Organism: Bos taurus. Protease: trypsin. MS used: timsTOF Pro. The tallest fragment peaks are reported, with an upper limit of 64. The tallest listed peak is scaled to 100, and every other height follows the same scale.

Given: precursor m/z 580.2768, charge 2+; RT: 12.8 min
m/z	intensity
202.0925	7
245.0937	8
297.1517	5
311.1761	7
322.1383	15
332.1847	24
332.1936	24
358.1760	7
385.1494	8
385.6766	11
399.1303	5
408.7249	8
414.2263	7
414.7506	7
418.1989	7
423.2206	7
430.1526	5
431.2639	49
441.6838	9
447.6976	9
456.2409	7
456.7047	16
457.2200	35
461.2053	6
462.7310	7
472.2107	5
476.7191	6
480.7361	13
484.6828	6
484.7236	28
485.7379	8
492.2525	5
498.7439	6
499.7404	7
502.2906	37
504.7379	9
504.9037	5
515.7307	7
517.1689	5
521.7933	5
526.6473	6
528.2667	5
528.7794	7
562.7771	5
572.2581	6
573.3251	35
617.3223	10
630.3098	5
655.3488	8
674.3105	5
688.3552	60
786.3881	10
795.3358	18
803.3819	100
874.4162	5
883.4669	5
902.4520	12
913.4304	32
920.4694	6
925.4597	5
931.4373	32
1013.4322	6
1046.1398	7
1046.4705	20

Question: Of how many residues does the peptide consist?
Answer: Its length is 11 residues.

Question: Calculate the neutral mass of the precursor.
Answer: Neutral mass = 2 × (m/z − 1.00728) = 1158.539 Da.

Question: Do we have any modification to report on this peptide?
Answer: No, nothing to report.

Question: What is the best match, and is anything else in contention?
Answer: LDQDDAAVNAK - very high

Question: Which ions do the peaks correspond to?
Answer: 803.3819 = y8 | 688.3552 = y7 | 431.2639 = y4 | 502.2906 = y5 | 457.2200 = y9-H2O++ | 573.3251 = y6 | 913.4304 = y9-H2O | 931.4373 = y9 | 332.1936 = y3 | 1046.4705 = y10 | 414.2263 = y4-NH3 | 1013.4322 = b10 | 472.2107 = b4 | 430.1526 = int(QDDA)

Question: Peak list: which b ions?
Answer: b4 and b10.

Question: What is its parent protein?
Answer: LRR binding FLII interacting protein 1 (LRRFIP1, A0A3Q1MHP5), residues 942 to 952.

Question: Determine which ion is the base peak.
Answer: m/z 803.3819 represents y8, namely the last 8 residues (DDAAVNAK), charge 1+.

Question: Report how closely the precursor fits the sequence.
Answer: Taking 580.2831 as the calculated m/z, the error equals -10.9 ppm.